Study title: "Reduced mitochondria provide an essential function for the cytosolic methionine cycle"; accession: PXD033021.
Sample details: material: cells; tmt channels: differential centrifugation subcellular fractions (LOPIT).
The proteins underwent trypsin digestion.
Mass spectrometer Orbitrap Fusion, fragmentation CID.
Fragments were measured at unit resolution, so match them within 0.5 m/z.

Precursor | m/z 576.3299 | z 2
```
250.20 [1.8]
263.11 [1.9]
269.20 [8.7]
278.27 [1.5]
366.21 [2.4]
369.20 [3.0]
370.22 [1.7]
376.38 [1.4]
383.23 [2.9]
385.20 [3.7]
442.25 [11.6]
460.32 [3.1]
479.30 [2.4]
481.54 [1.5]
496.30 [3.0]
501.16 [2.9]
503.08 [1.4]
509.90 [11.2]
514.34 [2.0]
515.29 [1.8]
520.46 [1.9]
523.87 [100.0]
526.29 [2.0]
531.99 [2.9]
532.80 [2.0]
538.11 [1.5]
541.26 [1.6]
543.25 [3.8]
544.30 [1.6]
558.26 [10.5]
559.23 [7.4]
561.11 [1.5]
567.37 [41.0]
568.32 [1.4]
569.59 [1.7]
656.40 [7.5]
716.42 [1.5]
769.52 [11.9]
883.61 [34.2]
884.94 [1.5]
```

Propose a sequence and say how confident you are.
(tmt)-ALELLNYS - very strong, 98%

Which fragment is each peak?
y2 at 269.20; y3 at 383.23; y4 at 496.30; b3 at 543.25; b4 at 656.40; b5 at 769.52; b6 at 883.61; y3-17 at 366.21; y4-17 at 479.30; p-18^2 at 567.37; b3 iso1 at 544.30

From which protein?
Polyadenylate-binding protein (PAPYR_3454, A0ABQ8UML7), residues 594 to 601.

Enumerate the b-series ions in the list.
b3, b4, b5 and b6.

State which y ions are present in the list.
y2, y3 and y4.

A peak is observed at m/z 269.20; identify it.
That peak, m/z 269.20, is y2: the last 2 residues (YS), charge 1+.